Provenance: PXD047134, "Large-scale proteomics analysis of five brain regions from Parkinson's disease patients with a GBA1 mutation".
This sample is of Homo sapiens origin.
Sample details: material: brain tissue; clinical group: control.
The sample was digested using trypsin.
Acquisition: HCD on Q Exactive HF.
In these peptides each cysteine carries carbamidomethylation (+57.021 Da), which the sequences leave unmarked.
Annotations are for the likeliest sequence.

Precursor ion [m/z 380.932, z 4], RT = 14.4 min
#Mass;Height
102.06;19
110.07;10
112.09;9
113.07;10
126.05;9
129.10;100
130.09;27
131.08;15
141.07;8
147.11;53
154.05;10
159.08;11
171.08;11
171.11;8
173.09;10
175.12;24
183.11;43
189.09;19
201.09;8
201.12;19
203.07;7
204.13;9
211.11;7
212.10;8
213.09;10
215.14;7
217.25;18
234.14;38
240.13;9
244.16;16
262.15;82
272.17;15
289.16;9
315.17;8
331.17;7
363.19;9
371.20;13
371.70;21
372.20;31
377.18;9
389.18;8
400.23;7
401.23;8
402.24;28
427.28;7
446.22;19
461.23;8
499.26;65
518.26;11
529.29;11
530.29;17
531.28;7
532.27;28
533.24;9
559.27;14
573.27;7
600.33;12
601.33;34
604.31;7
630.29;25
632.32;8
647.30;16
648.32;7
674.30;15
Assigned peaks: 147.11 = y1 | 234.14 = y2 | 446.22 = y4 | 531.28 = y9++ | 129.10 = y1-H2O | 130.09 = y1-NH3 | 189.09 = a2 | 102.06 = imm. E
What it could be:
1) SEENTKEEKPDSK (strong, 90%)
Modifications: none; Explained intensity: 25%; Bonds covered: 4 of 12; Observed mass: 1519.699 Da